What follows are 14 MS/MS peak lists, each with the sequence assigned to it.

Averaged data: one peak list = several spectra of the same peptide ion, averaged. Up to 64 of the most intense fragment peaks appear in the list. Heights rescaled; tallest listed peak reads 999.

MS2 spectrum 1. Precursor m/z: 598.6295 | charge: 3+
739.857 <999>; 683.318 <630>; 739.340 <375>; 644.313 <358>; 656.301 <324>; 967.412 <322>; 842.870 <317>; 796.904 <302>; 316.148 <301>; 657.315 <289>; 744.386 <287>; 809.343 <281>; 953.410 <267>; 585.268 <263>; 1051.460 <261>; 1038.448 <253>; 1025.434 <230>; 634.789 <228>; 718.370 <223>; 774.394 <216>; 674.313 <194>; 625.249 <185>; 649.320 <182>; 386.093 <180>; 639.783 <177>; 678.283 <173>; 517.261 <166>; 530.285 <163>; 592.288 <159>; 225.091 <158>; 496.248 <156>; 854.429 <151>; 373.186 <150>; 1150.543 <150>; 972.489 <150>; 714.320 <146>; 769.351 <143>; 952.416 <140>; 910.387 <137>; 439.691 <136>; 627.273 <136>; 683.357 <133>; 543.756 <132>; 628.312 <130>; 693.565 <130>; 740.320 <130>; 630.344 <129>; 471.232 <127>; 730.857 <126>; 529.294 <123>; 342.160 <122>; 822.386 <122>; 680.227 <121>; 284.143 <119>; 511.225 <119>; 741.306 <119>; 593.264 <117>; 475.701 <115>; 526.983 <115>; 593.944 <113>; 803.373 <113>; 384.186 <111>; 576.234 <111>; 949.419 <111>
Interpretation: SDILPHC[Carbamidomethyl]EVVDAVDPK, probability 0.99
Annotated peaks:
* 739.857 = y13 2+
* 683.318 = y12 2+
* 644.313 = y6
* 316.148 = b3
* 1051.460 = b9
* 634.789 = y11 2+
* 674.313 = y12-H2O 2+
* 1150.543 = b10
* 952.416 = b8
* 627.273 = y6-NH3
* 730.857 = y13-H2O 2+
* 529.294 = y5
* 342.160 = y3-NH3

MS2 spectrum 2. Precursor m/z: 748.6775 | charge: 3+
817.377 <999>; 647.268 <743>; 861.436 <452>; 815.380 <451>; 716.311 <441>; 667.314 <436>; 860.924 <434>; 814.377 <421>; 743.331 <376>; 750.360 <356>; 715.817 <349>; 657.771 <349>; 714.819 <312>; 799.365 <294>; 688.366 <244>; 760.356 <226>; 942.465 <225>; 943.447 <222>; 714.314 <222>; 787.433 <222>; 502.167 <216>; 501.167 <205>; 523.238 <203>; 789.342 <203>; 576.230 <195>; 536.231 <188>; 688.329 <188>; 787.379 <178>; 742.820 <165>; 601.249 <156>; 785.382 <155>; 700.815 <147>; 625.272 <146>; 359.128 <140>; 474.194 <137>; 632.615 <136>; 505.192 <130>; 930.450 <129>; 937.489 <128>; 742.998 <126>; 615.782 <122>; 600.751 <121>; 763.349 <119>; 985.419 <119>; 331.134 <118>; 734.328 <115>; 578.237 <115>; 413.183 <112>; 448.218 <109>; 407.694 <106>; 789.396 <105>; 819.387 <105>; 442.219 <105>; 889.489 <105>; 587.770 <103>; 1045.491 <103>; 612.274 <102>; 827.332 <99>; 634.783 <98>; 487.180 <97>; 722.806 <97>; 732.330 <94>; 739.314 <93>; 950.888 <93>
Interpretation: TLHEWFPC[Carbamidomethyl]ENLGIAAEHGY, probability 0.99
Annotated peaks:
* 817.377 = y8
* 647.268 = y6
* 716.311 = y13 2+ 13C
* 667.314 = b5
* 814.377 = b6
* 715.817 = y13 2+
* 657.771 = b10 2+
* 714.819 = b11 2+ 13C
* 799.365 = b13 2+
* 760.356 = y7
* 714.314 = b11 2+
* 501.167 = PC[Carbamidomethyl]EN internal
* 789.342 = y14 2+
* 576.230 = y5
* 536.231 = b8 2+
* 742.820 = b12 2+
* 601.249 = b9 2+ 13C
* 505.192 = y4
* 930.450 = y9
* 742.998 = precursor-NH3 3+
* 600.751 = b9 2+
* 407.694 = b6 2+
* 487.180 = y4-H2O

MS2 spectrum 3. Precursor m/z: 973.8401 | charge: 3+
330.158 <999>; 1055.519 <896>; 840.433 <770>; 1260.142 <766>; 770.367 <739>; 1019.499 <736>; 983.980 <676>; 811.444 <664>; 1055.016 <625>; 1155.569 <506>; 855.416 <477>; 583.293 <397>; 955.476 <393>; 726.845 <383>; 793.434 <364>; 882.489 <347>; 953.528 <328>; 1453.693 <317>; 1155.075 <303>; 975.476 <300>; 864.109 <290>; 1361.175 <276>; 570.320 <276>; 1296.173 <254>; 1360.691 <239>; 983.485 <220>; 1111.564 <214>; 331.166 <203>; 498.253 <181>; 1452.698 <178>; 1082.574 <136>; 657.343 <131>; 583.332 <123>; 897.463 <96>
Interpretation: SLEAPLSLAAGSLAVSPDGSISAELSHPSR, probability 0.90
Annotated peaks:
* 330.158 = b3
* 1055.519 = y22 2+ 13C
* 1260.142 = y26 2+
* 770.367 = y15 2+
* 1019.499 = y21 2+
* 983.980 = y20 2+
* 811.444 = b8
* 1055.016 = y22 2+
* 1155.569 = y24 2+ 13C
* 855.416 = y17 2+
* 583.293 = y5
* 955.476 = y19 2+
* 726.845 = y14 2+
* 793.434 = b8-H2O
* 882.489 = b9
* 953.528 = b10
* 1155.075 = y24 2+
* 975.476 = y20-NH3 2+
* 864.109 = y27 3+
* 983.485 = y9
* 1111.564 = y23 2+
* 331.166 = b3 13C
* 498.253 = b5
* 1452.698 = y14

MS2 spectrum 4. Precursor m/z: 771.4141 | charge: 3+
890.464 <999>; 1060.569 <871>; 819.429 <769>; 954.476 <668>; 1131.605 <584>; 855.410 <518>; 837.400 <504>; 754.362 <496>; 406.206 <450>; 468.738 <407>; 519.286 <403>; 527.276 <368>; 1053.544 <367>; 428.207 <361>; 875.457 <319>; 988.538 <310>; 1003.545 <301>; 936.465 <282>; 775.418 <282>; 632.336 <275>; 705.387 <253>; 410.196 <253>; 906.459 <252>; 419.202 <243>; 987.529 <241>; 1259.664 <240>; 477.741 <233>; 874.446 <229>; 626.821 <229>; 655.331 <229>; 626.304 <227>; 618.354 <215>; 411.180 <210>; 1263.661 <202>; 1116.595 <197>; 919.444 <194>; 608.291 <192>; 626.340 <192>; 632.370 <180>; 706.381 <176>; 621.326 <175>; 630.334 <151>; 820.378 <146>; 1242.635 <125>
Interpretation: QLADPTQTVVQAGLANSVIMQK, probability 0.98
Annotated peaks:
* 890.464 = y8
* 1060.569 = y10
* 819.429 = y7
* 954.476 = b9
* 1131.605 = y11
* 855.410 = b8
* 837.400 = b8-H2O
* 754.362 = b7
* 406.206 = y3
* 519.286 = y4
* 527.276 = PTQTV internal
* 1053.544 = b10
* 428.207 = b4
* 1003.545 = y9
* 936.465 = b9-H2O
* 705.387 = y6
* 410.196 = b4-H2O
* 1259.664 = y12
* 626.304 = b6
* 618.354 = y5
* 411.180 = b4-NH3
* 608.291 = b6-H2O
* 626.340 = PTQTVV internal
* 706.381 = y6 13C
* 621.326 = y12-H2O 2+
* 630.334 = y12 2+
* 1242.635 = y12-NH3

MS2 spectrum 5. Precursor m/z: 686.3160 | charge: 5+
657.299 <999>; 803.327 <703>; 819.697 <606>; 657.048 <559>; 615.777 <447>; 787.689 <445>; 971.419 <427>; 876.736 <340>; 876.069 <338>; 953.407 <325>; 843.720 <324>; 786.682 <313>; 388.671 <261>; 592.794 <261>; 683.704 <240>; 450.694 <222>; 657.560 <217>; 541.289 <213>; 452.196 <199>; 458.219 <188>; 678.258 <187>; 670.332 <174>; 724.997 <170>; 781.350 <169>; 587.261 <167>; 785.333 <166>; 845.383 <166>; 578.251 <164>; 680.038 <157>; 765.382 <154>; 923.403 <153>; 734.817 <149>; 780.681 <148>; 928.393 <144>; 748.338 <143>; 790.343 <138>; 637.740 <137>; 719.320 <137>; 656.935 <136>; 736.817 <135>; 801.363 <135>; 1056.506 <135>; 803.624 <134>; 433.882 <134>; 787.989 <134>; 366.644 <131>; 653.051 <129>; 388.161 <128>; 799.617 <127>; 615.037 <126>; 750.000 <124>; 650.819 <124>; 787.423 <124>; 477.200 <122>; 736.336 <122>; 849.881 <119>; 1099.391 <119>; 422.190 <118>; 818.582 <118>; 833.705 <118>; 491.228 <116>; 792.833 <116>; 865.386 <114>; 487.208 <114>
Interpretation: TDEKEEAPAVDAAEKNEEGDDKKEEEPPAEK, probability 0.90
Annotated peaks:
* 803.327 = b7
* 819.697 = y22 3+
* 971.419 = b9
* 953.407 = b9-H2O
* 786.682 = y21 3+
* 592.794 = y10 2+
* 450.694 = b8 2+
* 541.289 = y5
* 458.219 = KEEA internal
* 670.332 = y6
* 781.350 = y7-H2O
* 785.333 = b7-H2O
* 748.338 = y20 3+
* 1056.506 = y9
* 433.882 = y11 3+
* 366.644 = b6 2+
* 477.200 = b9-H2O 2+
* 736.336 = y13 2+
* 849.881 = b16 2+
* 491.228 = y13 3+
* 865.386 = y15 2+

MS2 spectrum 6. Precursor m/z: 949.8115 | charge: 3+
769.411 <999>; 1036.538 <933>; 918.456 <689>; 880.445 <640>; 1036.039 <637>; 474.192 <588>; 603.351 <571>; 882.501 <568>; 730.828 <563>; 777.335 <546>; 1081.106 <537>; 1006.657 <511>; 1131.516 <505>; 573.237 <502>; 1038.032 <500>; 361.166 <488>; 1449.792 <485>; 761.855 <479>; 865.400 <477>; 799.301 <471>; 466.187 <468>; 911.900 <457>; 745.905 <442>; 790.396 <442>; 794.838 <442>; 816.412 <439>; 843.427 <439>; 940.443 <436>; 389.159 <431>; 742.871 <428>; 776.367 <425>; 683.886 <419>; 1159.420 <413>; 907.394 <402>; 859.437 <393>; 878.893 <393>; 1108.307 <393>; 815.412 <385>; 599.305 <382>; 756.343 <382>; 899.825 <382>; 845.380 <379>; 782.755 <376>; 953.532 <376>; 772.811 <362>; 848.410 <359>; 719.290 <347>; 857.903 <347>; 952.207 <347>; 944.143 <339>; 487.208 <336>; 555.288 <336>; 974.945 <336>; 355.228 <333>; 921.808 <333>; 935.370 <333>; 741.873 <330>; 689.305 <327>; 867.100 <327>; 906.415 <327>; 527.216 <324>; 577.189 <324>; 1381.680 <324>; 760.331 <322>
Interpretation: SATETTWVTLQFWDDLAIVASEHVK, probability 0.90
Annotated peaks:
* 769.411 = y7
* 1036.538 = y18 2+ 13C
* 1036.039 = y18 2+
* 882.501 = y8
* 777.335 = b7
* 573.237 = b6-H2O
* 361.166 = a4
* 389.159 = b4
* 815.412 = y14 2+
* 599.305 = y5
* 953.532 = y9
* 944.143 = precursor-NH3 3+
* 741.873 = y13 2+

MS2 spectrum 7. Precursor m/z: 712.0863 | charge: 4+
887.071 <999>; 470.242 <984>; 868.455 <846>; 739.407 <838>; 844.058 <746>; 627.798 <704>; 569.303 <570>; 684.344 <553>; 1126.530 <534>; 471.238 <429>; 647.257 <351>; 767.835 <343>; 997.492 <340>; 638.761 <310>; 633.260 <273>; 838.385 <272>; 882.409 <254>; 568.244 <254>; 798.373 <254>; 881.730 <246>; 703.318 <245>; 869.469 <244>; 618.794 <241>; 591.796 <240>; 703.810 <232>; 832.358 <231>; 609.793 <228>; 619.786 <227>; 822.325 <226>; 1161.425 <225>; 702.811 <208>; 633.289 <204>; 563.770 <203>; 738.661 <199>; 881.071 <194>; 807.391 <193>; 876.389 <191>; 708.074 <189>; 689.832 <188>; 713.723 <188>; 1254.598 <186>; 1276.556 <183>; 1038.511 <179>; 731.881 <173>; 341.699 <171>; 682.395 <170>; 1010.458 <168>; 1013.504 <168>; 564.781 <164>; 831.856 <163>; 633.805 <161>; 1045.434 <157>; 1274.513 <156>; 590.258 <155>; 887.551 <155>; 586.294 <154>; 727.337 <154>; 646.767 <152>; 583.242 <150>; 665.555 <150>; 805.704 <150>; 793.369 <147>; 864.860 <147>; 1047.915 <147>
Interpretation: SVEPDEDDHLNNLLQEEEGLVSAHR, probability 0.90
Annotated peaks:
* 887.071 = y23 3+
* 470.242 = y4
* 868.455 = y8
* 739.407 = y7
* 844.058 = y22 3+
* 627.798 = y11 2+
* 569.303 = y5
* 684.344 = y12 2+
* 1126.530 = y10
* 471.238 = y4 13C
* 997.492 = y9
* 869.469 = y8 13C
* 618.794 = y11-H2O 2+
* 633.289 = y22 4+
* 563.770 = y10 2+
* 1254.598 = y11
* 731.881 = y13-H2O 2+
* 341.699 = y6 2+
* 682.395 = y6
* 1045.434 = b18-NH3 2+
* 665.555 = y23 4+

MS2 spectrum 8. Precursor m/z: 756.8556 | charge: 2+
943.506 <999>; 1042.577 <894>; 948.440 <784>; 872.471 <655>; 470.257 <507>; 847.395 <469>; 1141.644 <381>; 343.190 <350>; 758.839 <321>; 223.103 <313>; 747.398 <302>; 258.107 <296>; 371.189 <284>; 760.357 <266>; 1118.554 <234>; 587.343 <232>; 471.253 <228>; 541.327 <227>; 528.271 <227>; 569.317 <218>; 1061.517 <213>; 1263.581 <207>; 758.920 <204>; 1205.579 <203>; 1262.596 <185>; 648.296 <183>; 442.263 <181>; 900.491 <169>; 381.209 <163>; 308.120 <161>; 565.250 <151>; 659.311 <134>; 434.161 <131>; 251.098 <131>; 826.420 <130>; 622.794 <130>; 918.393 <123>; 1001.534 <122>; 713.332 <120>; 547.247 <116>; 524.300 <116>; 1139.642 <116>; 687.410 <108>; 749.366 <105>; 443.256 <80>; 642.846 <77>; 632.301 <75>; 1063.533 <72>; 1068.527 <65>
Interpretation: SYGSGLTSTMFSFK, probability 0.99
Annotated peaks:
* 948.440 = y8
* 847.395 = y7
* 223.103 = a2
* 760.357 = y6
* 1118.554 = y10
* 528.271 = y4
* 1061.517 = y9
* 1263.581 = y12 13C
* 1205.579 = y11
* 1262.596 = y12
* 648.296 = b7-H2O
* 381.209 = y3
* 308.120 = b3
* 565.250 = b6
* 659.311 = y5
* 434.161 = b5-H2O
* 251.098 = b2
* 622.794 = y12-H2O 2+
* 713.332 = y13 2+
* 547.247 = b6-H2O

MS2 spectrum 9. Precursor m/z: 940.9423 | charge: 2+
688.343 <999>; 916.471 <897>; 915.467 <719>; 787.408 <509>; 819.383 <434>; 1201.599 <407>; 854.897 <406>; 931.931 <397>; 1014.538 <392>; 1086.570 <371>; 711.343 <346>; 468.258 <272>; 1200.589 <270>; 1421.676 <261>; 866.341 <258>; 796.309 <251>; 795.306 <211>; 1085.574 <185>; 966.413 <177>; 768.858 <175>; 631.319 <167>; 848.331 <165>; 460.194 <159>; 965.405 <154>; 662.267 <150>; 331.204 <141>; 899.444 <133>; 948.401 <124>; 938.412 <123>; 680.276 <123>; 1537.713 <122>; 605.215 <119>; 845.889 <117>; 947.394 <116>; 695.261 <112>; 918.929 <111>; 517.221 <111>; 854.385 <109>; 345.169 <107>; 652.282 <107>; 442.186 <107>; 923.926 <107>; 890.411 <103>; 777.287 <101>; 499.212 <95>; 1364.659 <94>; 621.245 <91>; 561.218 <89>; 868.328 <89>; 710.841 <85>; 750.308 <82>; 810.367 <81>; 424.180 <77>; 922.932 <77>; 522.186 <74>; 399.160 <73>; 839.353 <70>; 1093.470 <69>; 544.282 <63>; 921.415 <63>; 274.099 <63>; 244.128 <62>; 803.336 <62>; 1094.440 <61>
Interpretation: TAATDGYDAVQ[Deamidated]VGYHGVR, probability 0.99
Annotated peaks:
* 688.343 = y6
* 916.471 = y8
* 787.408 = y7
* 819.383 = y15 2+
* 1201.599 = y11
* 854.897 = y16 2+
* 931.931 = precursor-H2O 2+
* 1086.570 = y10
* 711.343 = y13 2+
* 468.258 = y4
* 1421.676 = y13
* 866.341 = b9
* 795.306 = b8
* 966.413 = b10 13C
* 768.858 = y14 2+
* 631.319 = y5
* 848.331 = b9-H2O
* 460.194 = b5
* 965.405 = b10
* 662.267 = b7-H2O
* 331.204 = y3
* 899.444 = y8-NH3
* 948.401 = b10-H2O 13C
* 680.276 = b7
* 845.889 = y16-H2O 2+
* 947.394 = b10-H2O
* 517.221 = b6
* 345.169 = b4
* 652.282 = a7
* 442.186 = b5-H2O
* 890.411 = y17 2+
* 777.287 = b8-H2O
* 499.212 = b6-H2O
* 1364.659 = y12
* 810.367 = y15-H2O 2+
* 274.099 = TDG internal
* 244.128 = b3
* 1094.440 = b11

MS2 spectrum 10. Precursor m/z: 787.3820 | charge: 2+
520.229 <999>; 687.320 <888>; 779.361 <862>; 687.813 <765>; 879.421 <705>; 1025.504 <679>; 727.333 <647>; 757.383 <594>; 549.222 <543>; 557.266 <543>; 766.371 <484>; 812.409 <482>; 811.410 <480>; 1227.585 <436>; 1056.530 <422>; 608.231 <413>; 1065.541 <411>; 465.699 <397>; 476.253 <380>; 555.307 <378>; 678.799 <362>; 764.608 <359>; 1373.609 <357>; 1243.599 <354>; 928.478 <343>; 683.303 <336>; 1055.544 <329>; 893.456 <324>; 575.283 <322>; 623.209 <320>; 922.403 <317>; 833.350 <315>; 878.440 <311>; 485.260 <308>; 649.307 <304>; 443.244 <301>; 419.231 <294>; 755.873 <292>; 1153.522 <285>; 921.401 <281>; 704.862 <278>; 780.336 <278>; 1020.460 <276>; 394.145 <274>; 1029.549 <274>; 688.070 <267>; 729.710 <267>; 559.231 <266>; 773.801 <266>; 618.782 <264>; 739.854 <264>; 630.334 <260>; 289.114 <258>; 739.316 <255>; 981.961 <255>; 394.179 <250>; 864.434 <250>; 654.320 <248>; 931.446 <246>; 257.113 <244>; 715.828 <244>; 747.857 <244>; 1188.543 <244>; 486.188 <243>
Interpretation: SIM[Oxidation]NSFINDIFEK, probability 0.90
Annotated peaks:
* 1025.504 = y8
* 549.222 = b5
* 678.799 = y11-NH3 2+
* 1373.609 = y11
* 878.440 = y7

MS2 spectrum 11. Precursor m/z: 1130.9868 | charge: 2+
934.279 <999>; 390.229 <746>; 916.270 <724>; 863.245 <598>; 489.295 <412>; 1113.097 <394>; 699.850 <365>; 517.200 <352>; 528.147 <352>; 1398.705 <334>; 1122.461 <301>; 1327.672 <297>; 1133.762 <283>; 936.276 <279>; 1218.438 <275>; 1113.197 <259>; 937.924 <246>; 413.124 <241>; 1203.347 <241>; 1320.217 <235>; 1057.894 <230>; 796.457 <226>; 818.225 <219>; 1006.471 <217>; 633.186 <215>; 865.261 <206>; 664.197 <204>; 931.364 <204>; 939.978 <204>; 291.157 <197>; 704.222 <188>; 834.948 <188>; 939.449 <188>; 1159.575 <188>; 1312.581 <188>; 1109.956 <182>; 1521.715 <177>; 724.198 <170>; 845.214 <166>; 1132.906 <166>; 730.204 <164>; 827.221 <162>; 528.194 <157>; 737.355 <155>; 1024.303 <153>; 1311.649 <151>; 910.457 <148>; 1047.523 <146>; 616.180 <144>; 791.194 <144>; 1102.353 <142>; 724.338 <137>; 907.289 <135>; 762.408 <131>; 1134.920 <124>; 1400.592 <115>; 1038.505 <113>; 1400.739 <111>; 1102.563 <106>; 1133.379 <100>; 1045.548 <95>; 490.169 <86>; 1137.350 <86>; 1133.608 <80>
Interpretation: TGDDEDDDAPAGGPWC[Carbamidomethyl]LVVGSK, probability 0.90
Annotated peaks:
* 934.279 = b9
* 390.229 = y4
* 916.270 = b9-H2O
* 863.245 = b8
* 489.295 = y5
* 699.850 = y14 2+
* 1398.705 = y14
* 1122.461 = precursor-NH3 2+
* 1327.672 = y13
* 633.186 = b6
* 291.157 = y3
* 1159.575 = y11
* 845.214 = b8-H2O
* 730.204 = b7-H2O
* 1102.353 = b11
* 762.408 = y7
* 1102.563 = y10
* 1045.548 = y9

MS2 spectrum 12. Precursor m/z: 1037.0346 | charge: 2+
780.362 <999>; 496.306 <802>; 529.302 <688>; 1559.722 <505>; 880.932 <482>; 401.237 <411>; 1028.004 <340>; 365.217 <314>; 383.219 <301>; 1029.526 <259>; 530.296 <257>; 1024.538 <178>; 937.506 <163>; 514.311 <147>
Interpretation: SLISLPC[Carbamidomethyl]FMSHASIPASVR, probability 0.90
Annotated peaks:
* 780.362 = y14 2+
* 496.306 = b5-H2O
* 529.302 = y5
* 1559.722 = y14
* 401.237 = b4
* 1028.004 = precursor-H2O 2+
* 383.219 = b4-H2O
* 530.296 = y5 13C
* 1024.538 = y10
* 937.506 = y9
* 514.311 = b5

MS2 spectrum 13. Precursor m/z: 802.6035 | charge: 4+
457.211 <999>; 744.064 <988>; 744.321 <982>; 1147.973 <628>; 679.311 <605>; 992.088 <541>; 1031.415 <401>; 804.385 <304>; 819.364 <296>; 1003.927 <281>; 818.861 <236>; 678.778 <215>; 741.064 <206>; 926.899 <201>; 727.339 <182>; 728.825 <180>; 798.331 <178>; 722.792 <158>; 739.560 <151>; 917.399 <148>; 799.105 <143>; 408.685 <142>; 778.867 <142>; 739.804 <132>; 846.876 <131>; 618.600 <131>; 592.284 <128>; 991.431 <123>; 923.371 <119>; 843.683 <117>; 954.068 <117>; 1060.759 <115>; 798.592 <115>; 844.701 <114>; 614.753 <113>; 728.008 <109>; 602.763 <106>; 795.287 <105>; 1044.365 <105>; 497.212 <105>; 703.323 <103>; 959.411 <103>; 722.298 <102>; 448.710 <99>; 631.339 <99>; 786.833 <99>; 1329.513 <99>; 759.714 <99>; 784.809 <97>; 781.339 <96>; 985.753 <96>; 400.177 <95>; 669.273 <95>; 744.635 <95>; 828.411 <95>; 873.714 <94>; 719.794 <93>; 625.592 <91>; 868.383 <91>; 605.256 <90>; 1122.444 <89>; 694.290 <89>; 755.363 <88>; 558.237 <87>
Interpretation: SFPEEHDADKAESQFSSLSSDPHSMASQR, probability 0.90
Annotated peaks:
* 457.211 = y8 2+
* 744.064 = y27 4+
* 744.321 = y27 4+ 13C
* 1147.973 = b21 2+
* 679.311 = y6
* 819.364 = y15 2+ 13C
* 818.861 = y15 2+
* 678.778 = b12 2+
* 727.339 = y20 3+
* 798.331 = precursor-NH3 4+
* 722.792 = b13 2+ 13C
* 917.399 = y17-H2O 2+
* 408.685 = y7 2+
* 592.284 = y5
* 843.683 = b23 3+
* 798.592 = precursor-NH3 4+ 13C
* 497.212 = y14 3+
* 959.411 = y26 3+
* 722.298 = b13 2+
* 448.710 = y8-NH3 2+
* 400.177 = y7-NH3 2+
* 669.273 = b18 3+
* 719.794 = y26 4+
* 605.256 = b11-H2O 2+
* 558.237 = y10 2+

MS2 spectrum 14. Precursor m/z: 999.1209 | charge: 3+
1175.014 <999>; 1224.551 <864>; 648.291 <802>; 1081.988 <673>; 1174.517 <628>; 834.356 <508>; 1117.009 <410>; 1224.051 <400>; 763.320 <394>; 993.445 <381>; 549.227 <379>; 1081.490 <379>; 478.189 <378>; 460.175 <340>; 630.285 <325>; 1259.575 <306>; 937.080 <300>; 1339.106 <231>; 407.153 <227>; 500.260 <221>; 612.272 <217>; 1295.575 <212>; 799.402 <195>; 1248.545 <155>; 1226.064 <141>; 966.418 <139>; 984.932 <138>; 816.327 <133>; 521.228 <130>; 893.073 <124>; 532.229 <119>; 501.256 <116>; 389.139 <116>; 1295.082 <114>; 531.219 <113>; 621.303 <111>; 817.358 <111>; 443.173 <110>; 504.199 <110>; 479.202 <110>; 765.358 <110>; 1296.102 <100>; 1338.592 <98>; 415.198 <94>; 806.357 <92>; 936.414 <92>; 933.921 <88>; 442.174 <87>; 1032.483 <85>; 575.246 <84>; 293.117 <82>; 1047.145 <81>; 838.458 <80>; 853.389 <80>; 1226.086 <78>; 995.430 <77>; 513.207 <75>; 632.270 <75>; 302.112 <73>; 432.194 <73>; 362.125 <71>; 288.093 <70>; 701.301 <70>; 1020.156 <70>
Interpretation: TSMSAAVDAPVTC[Carbamidomethyl]EDEFKEQGLEPPMR, probability 0.90
Annotated peaks:
* 1175.014 = b22-H2O 2+
* 1224.551 = y21 2+ 13C
* 648.291 = b7
* 1081.988 = y18 2+ 13C
* 1174.517 = y20 2+
* 834.356 = b9
* 1117.009 = y19 2+
* 1224.051 = y21 2+
* 763.320 = b8
* 993.445 = precursor-NH3 3+
* 549.227 = b6
* 1081.490 = y18 2+
* 478.189 = b5
* 460.175 = b5-H2O
* 630.285 = b7-H2O
* 1259.575 = y22 2+
* 1339.106 = y24 2+ 13C
* 407.153 = b4
* 500.260 = y4
* 612.272 = y5-NH3
* 1295.575 = y23 2+ 13C
* 799.402 = y7
* 1248.545 = b23 2+
* 521.228 = a6
* 501.256 = y4 13C
* 389.139 = b4-H2O
* 1295.082 = y23 2+
* 531.219 = b6-H2O
* 1338.592 = y24 2+
* 806.357 = a9
* 936.414 = y25 3+
* 302.112 = b3-H2O

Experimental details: Origin (species): Zea mays. Fragment ions were generated by CID.